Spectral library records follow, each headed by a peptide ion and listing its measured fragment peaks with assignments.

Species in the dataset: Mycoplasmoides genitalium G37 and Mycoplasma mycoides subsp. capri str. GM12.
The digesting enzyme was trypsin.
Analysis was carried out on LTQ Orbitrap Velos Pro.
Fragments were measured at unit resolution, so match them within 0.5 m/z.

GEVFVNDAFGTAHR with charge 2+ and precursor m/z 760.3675
286.2|10% [b3]
383.3|15% [y3]
433.3|15% [b4]
484.4|15% [y4]
504.3|13%
532.5|16% [b5]
541.4|60% [y5]
542.5|20% [y5+i]
544.6|13% [y10²⁺]
583.5|10%
609.6|11%
618.1|69% [y11²⁺]
619.2|24%
647.6|12%
658.8|11%
667.7|56% [y12²⁺]
668.6|21%
670.7|10%
679.6|27%
682.7|11%
688.5|52% [y6]
689.6|30% [y6+i]
690.7|39%
699.5|10%
707.7|10%
708.6|23%
716.5|13%
723.6|22%
724.5|14%
726.1|85%
732.5|10%
734.6|12%
738.8|11%
741.8|13%
742.7|65%
743.6|68%
744.5|25%
745.6|10%
751.8|86% [precursor-H2O²⁺]
752.6|20%
797.6|16%
815.6|12% [b8-NH3]
832.7|10% [b8]
867.5|12%
874.6|33% [y8]
875.7|11% [y8+i]
879.7|27%
949.7|13%
950.6|13%
962.7|12% [b9-NH3]
971.8|10%
979.8|19% [b9]
988.7|100% [y9]
989.7|63% [y9+i]
990.7|17%
1087.8|47% [y10]
1088.8|25% [y10+i]
1178.8|11%
1234.9|15% [y11]
1235.8|72%
1237.0|31%
1238.0|13%
1345.9|27% [b13]
1346.9|15% [b13+i]
ID confidence: 99%

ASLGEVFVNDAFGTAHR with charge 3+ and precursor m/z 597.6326
254.1|2%
254.2|3% [b3-H2O]
383.3|2% [y3]
409.2|3%
409.3|3%
458.3|3% [b5]
458.3|3%
539.3|4%
544.3|3% [y10²⁺]
554.3|3%
554.3|4%
554.4|3%
580.3|9%
580.3|15%
580.4|12%
618.3|3% [y11²⁺]
672.3|3%
672.4|3%
760.7|2% [y14²⁺]
785.3|3%
785.4|3% [b8-H2O]
850.5|3%
850.6|2%
932.4|5%
932.5|5%
932.6|3%
988.3|3%
988.5|4% [y9]
1060.7|5%
1087.5|6% [y10]
1234.5|20%
1234.7|36% [y11]
1234.9|22%
1333.5|12%
1333.7|31%
1333.9|32% [y12]
1334.0|12%
1334.2|3%
1334.4|4%
1462.5|5%
1462.7|16%
1462.9|20% [y13]
1463.0|9%
1519.5|27%
1519.7|81%
1519.9|100% [y14]
1520.0|49%
1520.2|7%
1614.8|4%
1632.5|21%
1632.7|15%
1632.8|45%
1632.9|36%
1633.0|69% [y15]
1633.2|14%
1633.3|8%
1719.9|4%
1720.0|4% [y16]
1729.9|9%
1730.0|7%
1738.5|7%
1852.5|6%
2449.0|3%
2449.8|4%
ID confidence: 99%